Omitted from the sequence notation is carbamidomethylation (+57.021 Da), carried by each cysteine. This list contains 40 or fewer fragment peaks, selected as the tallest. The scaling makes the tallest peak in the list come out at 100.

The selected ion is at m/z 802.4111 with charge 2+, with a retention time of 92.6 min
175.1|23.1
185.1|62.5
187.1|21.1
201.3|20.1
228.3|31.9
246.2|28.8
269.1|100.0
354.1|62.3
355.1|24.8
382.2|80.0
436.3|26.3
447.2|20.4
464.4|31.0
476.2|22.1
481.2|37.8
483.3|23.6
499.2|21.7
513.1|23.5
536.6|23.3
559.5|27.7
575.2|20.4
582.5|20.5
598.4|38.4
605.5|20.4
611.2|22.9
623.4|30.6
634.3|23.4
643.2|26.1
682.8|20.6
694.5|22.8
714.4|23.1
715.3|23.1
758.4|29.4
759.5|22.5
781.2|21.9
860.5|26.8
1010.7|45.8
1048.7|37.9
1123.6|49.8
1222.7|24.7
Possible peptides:
* PGNLVINMAAFDDVK (confident, 99%)
PTMs: none; Formula: C71H114N18O22S; Calculated monoisotopic mass: 1602.8076 Da; Error: +0.0 ppm; Bond coverage: 8 of 14; Organism: Fusarium oxysporum; Neutral mass: 1602.808 Da; Residues whose order the peaks leave open: P1-N3, N7-A9, V14-K15
Fragment matches:
228.3: y2-H2O
246.2: y2
269.1: b3
382.2: b4
464.4: b5-NH3
476.2: y4
481.2: b5
623.4: y5
694.5: y6
1010.7: y9
1123.6: y10
1222.7: y11

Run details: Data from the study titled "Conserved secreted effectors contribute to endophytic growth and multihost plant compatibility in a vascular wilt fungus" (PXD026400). This sample is of Fusarium oxysporum f. sp. lycopersici 4287 origin. Conditions of this sample: strain: 4287; extract: secreted proteins, 3 kDa cutoff concentrate, in-gel trypsin digest. Digestion: trypsin. Acquisition was done on LTQ Orbitrap Elite. Fragment tolerance: 0.5 m/z.